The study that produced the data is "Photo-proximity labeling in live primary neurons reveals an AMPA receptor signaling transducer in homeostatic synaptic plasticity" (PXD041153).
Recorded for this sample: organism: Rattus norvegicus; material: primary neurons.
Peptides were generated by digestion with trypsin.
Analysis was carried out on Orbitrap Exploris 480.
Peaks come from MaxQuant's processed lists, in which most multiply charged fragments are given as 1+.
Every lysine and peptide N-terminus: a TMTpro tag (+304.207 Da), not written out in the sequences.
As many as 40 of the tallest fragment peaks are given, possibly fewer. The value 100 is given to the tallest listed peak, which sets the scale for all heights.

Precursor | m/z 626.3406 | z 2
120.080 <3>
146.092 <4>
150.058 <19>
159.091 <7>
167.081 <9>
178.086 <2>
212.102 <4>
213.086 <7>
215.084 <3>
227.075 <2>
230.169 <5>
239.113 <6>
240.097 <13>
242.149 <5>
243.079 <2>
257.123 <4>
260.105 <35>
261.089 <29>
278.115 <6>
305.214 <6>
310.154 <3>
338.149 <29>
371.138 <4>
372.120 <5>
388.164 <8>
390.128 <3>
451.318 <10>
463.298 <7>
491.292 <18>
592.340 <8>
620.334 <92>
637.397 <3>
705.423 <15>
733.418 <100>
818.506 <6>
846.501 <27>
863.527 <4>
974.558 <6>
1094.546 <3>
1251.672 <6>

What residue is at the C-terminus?
That is methionine (M).

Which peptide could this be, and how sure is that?
1) WELLQQM (near certain, 99%)

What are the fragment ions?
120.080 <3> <unknown>
146.092 <4> <unknown>
150.058 <19> <y1>
159.091 <7> <immonium W>
167.081 <9> <unknown>
178.086 <2> <unknown>
212.102 <4> <unknown>
213.086 <7> <unknown>
215.084 <3> <unknown>
227.075 <2> <unknown>
230.169 <5> <unknown>
239.113 <6> <unknown>
240.097 <13> <unknown>
242.149 <5> <internal LQ>
243.079 <2> <unknown>
257.123 <4> <internal QQ>
260.105 <35> <y2-H2O>
261.089 <29> <y2-NH3>
278.115 <6> <y2>
305.214 <6> <whole tag>
310.154 <3> <unknown>
338.149 <29> <unknown>
371.138 <4> <unknown>
372.120 <5> <unknown>
388.164 <8> <y3-H2O>
390.128 <3> <unknown>
451.318 <10> <unknown>
463.298 <7> <a1>
491.292 <18> <b1>
592.340 <8> <a2>
620.334 <92> <b2>
637.397 <3> <unknown>
705.423 <15> <a3>
733.418 <100> <b3>
818.506 <6> <a4>
846.501 <27> <b4>
863.527 <4> <unknown>
974.558 <6> <b5>
1094.546 <3> <unknown>
1251.672 <6> <parent>

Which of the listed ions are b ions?
b1, b2, b3, b4 and b5.

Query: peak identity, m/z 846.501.
m/z 846.501, ion b4, the first 4 residues (WELL), charge 1+.

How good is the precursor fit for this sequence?
We calculate m/z 626.3400, so the error is +1.0 ppm.

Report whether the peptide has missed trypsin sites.
None were missed.